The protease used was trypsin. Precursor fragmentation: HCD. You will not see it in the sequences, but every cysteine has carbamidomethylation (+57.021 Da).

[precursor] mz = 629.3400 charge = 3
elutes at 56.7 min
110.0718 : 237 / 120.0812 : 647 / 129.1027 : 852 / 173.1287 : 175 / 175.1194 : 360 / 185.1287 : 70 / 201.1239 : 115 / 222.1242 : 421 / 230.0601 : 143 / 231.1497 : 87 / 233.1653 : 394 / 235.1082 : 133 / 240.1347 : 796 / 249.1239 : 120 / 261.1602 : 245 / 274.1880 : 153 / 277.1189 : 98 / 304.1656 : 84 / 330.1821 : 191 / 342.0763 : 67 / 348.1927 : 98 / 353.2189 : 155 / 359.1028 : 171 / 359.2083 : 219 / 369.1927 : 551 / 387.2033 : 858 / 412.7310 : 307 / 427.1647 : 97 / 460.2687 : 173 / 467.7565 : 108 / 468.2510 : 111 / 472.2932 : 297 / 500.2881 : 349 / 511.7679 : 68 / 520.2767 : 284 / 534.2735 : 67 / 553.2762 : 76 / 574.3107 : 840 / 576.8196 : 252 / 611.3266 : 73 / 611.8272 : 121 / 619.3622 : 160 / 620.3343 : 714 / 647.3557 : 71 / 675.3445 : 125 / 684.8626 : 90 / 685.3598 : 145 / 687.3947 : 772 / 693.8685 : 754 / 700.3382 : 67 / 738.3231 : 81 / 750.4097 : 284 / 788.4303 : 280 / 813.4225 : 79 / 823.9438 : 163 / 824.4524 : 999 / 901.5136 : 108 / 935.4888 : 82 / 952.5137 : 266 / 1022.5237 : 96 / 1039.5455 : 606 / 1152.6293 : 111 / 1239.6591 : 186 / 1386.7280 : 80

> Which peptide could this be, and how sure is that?
(-17.03)-QKFLFSLSQHINWVR (99%)

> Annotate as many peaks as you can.
y6 (824.45); b3 (387.20); y4 (574.31); b2 (240.13); y5 (687.39); y11^2 (693.87); y10^2 (620.33); immonium F (120.08); y8 (1039.55); b3-H2O (369.19); b2-H2O (222.12); int(FL-CO) (233.17); y1 (175.12); b4 (500.29); y6^2 (412.73); a4 (472.29); y12^2 (750.41); y8^2 (520.28); y7 (952.51); y9^2 (576.82); int(FL) (261.16); immonium H (110.07); a3 (359.21); int(LFS-H2O) (330.18); y10 (1239.66); int(SL-CO) (173.13); y3 (460.27); y13^2 (823.94); a5 (619.36); y2 (274.19); y11-NH3^2 (685.36); int(FS) (235.11); y10-NH3^2 (611.83); int(SL) (201.12); y7-NH3^2 (468.25); y9 (1152.63); b8^2 (467.76); int(LFS) (348.19); y8-NH3 (1022.52); y11-H2O^2 (684.86); y7-NH3 (935.49); y11 (1386.73); y10-H2O^2 (611.33); b5 (647.36); y8-NH3^2 (511.77)